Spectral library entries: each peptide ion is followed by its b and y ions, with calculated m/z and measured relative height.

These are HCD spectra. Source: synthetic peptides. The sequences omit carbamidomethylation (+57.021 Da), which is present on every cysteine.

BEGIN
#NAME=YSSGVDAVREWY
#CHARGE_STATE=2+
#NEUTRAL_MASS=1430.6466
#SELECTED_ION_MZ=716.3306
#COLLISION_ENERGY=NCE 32
182.081|100 <y1>; 251.103|200 <b2>; 368.160|20 <y2>; 395.156|50 <b4>
494.225|30 <b5>; 532.754|10 <b10^2+>; 609.251|10 <b6>; 625.794|20 <b11^2+>
653.304|250 <y4>; 752.373|230 <y5>; 823.410|430 <y6>; 935.458|40 <b9>
938.437|1000 <y7>; 1037.505|170 <y8>; 1064.501|90 <b10>; 1094.526|320 <y9>
1181.559|470 <y10>; 1250.580|50 <b11>; 1268.591|210 <y11>
END

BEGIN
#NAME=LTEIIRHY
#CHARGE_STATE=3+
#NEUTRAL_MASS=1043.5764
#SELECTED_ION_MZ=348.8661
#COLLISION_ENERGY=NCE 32
182.081|160 <y1>; 215.139|260 <b2>; 319.140|300 <y2>; 344.182|60 <b3>
351.208|90 <y5^2+>; 415.730|80 <y6^2+>; 466.253|80 <y7^2+>; 475.241|360 <y3>
588.325|920 <y4>; 701.409|1000 <y5>; 830.452|240 <y6>
END

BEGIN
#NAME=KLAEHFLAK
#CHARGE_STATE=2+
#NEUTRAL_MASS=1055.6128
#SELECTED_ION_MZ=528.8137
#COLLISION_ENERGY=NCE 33
147.113|545 <y1>; 218.150|485 <y2>; 242.186|121 <b2>; 290.166|30 <b5^2+>
313.223|61 <b3>; 331.234|151 <y3>; 363.700|151 <b6^2+>; 408.224|91 <y7^2+>
420.242|91 <b7^2+>; 442.266|61 <b4>; 455.761|61 <b8^2+>; 464.766|91 <y8^2+>
478.302|242 <y4>; 579.325|273 <b5>; 615.361|273 <y5>; 726.393|242 <b6>
744.404|182 <y6>; 815.441|1000 <y7>; 839.477|182 <b7>; 910.515|212 <b8>
928.525|697 <y8>
END

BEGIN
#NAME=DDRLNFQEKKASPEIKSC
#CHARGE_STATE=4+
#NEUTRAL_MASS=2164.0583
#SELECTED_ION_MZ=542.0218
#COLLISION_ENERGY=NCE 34
179.048|750 <y1>; 194.085|10 <b3^2+>; 231.061|30 <b2>; 254.133|20 <y4^2+>
266.081|310 <y2>; 307.648|110 <b5^2+>; 367.181|1000 <y6^2+>; 381.182|120 <b6^2+>
387.162|140 <b3>; 394.175|380 <y3>; 410.697|40 <y7^2+>; 445.212|20 <b7^2+>
468.910|50 <y12^3+>; 478.244|30 <b12^3+>; 500.246|140 <b4>; 507.260|330 <y4>
510.263|40 <y9^2+>; 510.595|20 <b13^3+>; 517.933|40 <y13^3+>; 553.609|40 <b14^3+>
574.311|50 <y10^2+>; 614.289|430 <b5>; 636.302|130 <y5>; 637.828|40 <b10^2+>
638.832|80 <y11^2+>; 663.013|30 <b17^3+>; 673.347|60 <b11^2+>; 702.861|30 <y12^2+>
716.863|140 <b12^2+>; 733.355|170 <y6>; 761.358|100 <b6>; 820.387|20 <y7>
829.910|40 <b14^2+>; 886.452|40 <b15^2+>; 889.416|30 <b7>; 891.424|20 <y8>
1018.459|40 <b8>
END

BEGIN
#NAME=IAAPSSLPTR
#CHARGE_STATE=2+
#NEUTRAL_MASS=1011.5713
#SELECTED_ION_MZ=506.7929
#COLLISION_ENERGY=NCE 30
175.119|60 <y1>; 185.128|530 <b2>; 256.166|150 <b3>; 373.219|150 <y3>
379.214|1000 <y7^2+>; 414.732|240 <y8^2+>; 486.303|40 <y4>; 573.336|110 <y5>
660.367|230 <y6>; 757.420|750 <y7>; 828.457|280 <y8>; 899.495|180 <y9>
END

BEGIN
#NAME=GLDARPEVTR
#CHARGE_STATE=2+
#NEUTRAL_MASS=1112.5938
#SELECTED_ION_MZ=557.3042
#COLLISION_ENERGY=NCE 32
175.119|115 <y1>; 375.235|38 <y3>; 414.738|1000 <y7^2+>; 513.278|38 <b5>
601.330|154 <y5>; 739.373|38 <b7>; 939.489|38 <b9>
END

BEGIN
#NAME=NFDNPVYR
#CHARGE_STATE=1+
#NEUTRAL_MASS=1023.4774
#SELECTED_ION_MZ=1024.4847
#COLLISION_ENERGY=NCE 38
175.119|600 <y1>; 262.119|460 <b2>; 338.182|170 <y2>; 377.146|320 <b3>
437.251|30 <y3>; 491.188|300 <b4>; 534.303|370 <y4>; 588.241|90 <b5>
648.346|1000 <y5>; 763.373|60 <y6>
END

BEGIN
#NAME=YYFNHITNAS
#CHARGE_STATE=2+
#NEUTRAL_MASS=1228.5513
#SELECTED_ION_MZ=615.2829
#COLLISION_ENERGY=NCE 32
106.050|700 <y1>; 177.087|800 <y2>; 327.134|850 <b2>; 642.321|450 <y6>
725.304|1000 <b5>; 838.388|800 <b6>; 903.432|750 <y8>; 939.436|450 <b7>
1053.479|450 <b8>; 1124.516|300 <b9>
END

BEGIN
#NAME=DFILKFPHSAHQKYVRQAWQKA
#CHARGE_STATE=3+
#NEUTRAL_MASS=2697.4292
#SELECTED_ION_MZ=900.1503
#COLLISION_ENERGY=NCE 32
218.150|200 <y2>; 263.103|890 <b2>; 376.187|790 <b3>; 489.271|140 <b4>
532.288|50 <y4>; 711.370|40 <b12^2+>; 764.434|280 <b6>; 771.918|70 <y12^2+>
775.417|110 <b13^2+>; 850.953|150 <y14^2+>; 887.485|80 <y7>; 919.482|250 <y15^2+>
968.008|1000 <y16^2+>; 1041.543|480 <y17^2+>; 1105.590|460 <y18^2+>; 1149.616|110 <y9>
1162.132|330 <y19^2+>; 1177.121|50 <b19^2+>; 1277.711|90 <y10>; 1405.770|40 <y11>
END

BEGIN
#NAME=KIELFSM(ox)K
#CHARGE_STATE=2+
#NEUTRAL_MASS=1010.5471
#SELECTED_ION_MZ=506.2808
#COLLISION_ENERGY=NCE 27
147.113|125 <y1>; 242.186|156 <b2>; 294.148|94 <y2>; 371.229|94 <b3>
381.180|219 <y3>; 442.233|16 <y7^2+>; 484.313|62 <b4>; 528.249|234 <y4>
631.381|78 <b5>; 641.333|266 <y5>; 718.413|47 <b6>; 770.375|1000 <y6>
865.449|94 <b7>; 883.459|640 <y7>
END

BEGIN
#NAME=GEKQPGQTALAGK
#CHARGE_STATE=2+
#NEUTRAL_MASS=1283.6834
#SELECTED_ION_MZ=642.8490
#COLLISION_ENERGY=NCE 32
147.113|30 <y1>; 187.071|20 <b2>; 204.134|70 <y2>; 275.171|70 <y3>
315.166|110 <b3>; 388.255|50 <y4>; 443.225|360 <b4>; 459.293|20 <y5>
549.817|80 <y11^2+>; 560.340|40 <y6>; 688.399|20 <y7>; 745.420|60 <y8>
842.473|1000 <y9>; 970.532|70 <y10>; 1010.527|20 <b10>; 1081.564|20 <b11>
END

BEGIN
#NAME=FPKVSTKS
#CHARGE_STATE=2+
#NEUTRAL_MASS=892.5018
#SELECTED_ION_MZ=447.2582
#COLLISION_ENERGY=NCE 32
106.050|80 <y1>; 234.145|160 <y2>; 245.128|160 <b2>; 325.198|80 <y6^2+>
335.193|60 <y3>; 373.223|110 <b3>; 373.724|1000 <y7^2+>; 394.737|100 <b7^2+>
422.225|220 <y4>; 472.292|180 <b4>; 521.293|320 <y5>; 559.324|80 <b5>
649.388|420 <y6>; 660.372|220 <b6>; 746.441|420 <y7>
END